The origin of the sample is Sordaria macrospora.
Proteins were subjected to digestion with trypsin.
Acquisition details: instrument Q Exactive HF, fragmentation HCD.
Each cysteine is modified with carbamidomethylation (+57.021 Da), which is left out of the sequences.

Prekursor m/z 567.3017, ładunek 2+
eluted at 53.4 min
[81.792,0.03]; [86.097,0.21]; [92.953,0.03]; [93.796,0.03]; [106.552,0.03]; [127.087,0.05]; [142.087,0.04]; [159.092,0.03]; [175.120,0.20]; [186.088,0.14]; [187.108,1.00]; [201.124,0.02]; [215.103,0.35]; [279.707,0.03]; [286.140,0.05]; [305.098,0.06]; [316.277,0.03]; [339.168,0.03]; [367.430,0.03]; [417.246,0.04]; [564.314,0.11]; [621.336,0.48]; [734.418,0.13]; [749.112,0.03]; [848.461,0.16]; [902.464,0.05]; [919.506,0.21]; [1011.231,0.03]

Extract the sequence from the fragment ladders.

Neutral mass 1132.589 Da (precursor m/z 567.3017, 2+).

y series, C-terminal end first, starting from the mass of water plus a proton (19.018):
y1 175.120: +156.102 = R
y3 417.246: +242.126 = possibly E + L/I, or K + N
y4 564.314: +147.068 = F
y5 621.336: +57.022 = G
y6 734.418: +113.082 = L/I
y7 848.461: +114.043 = N
y8 919.506: +71.045 = A
From the last y ion to the whole peptide (MH+): 214.09 = possibly D + V

b series | from N-terminus | start H+ (1.007):
b2 215.103: +214.096 = possibly D + V
b3 286.140: +71.037 = A

Together the steps give <214.096>ANLGF<242.126>R, with each open stretch written as its mass. Any L could be I.

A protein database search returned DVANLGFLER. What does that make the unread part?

The gap of 214.096 is DV, calculated 214.095.
The gap of 242.126 is LE, calculated 242.127.
Peptide mass: 1132.588 Da (calculated).

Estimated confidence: 99%
Matched peaks: 86.10 -> immonium L/I | 175.12 -> y1 | 186.09 -> int. AN | 187.11 -> a2 | 215.10 -> b2 | 286.14 -> b3 | 417.25 -> y3 | 564.31 -> y4 | 621.34 -> y5 | 734.42 -> y6 | 848.46 -> y7 | 902.46 -> y8-17 | 919.51 -> y8